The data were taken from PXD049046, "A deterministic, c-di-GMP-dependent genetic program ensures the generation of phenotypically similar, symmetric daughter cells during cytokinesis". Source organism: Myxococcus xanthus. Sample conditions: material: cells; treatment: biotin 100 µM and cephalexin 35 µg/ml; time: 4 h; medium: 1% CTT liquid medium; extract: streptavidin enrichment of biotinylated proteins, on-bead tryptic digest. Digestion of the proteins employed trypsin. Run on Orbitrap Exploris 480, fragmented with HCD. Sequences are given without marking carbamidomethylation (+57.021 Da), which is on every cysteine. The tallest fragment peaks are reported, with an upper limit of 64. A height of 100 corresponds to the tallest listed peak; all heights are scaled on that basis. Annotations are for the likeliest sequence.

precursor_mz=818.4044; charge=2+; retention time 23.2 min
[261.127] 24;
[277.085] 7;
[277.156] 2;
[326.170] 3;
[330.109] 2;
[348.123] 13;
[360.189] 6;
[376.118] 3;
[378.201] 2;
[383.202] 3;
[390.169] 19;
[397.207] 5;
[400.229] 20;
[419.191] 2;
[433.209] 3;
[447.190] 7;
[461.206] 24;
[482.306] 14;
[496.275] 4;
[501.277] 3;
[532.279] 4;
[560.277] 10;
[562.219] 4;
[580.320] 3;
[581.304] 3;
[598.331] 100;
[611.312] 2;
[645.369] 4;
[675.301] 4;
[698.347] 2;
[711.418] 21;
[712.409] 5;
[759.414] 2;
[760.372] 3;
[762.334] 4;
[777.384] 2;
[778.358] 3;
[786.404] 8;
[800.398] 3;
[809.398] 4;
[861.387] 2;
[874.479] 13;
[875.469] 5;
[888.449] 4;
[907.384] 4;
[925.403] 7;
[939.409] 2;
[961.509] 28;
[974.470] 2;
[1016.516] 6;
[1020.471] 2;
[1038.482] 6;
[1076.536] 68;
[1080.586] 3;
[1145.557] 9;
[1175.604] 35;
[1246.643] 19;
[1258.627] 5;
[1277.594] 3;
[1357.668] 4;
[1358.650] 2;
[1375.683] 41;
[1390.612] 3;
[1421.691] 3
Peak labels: 400.229 is y3 +PQR; 501.277 is y4 +T; 598.331 is y5 +P; 711.418 is y6 +I; 874.479 is y7 +Y; 961.509 is y8 +S; 1076.536 is y9 +D; 1175.604 is y10 +V; 1246.643 is y11 +A; 1375.683 is y12 +E; 261.127 is b2 +LM(ox); 390.169 is b3 +E; 461.206 is b4 +A; 560.277 is b5 +V; 675.301 is b6 +D; 762.334 is b7 +S; 925.403 is b8 +Y; 1038.482 is b9 +I; 383.202 is y3-NH3; 580.320 is y5-H2O; 581.304 is y5-NH3; 1357.668 is y12-H2O; 1358.650 is y12-NH3; 326.170 is b3-CH4SO; 397.207 is b4-CH4SO; 496.275 is b5-CH4SO; 907.384 is b8-H2O; 1020.471 is b9-H2O; 433.209 is a4; 532.279 is a5; 786.404 is prec-CH4SO++; 809.398 is prec-H2O++; 277.085 is int M(ox)E; 277.156 is int YI; 330.109 is int M(ox)EA-H2O; 348.123 is int M(ox)EA; 447.190 is int M(ox)EAV
Best match: LM(ox)EAVDSYIPTPQR
ID confidence: 0.99
Error: -1.9 ppm
Share of listed intensity explained: 84%
Observed mass: 1634.794 Da
Residues whose order the peaks leave open: L1-M2, P12-R14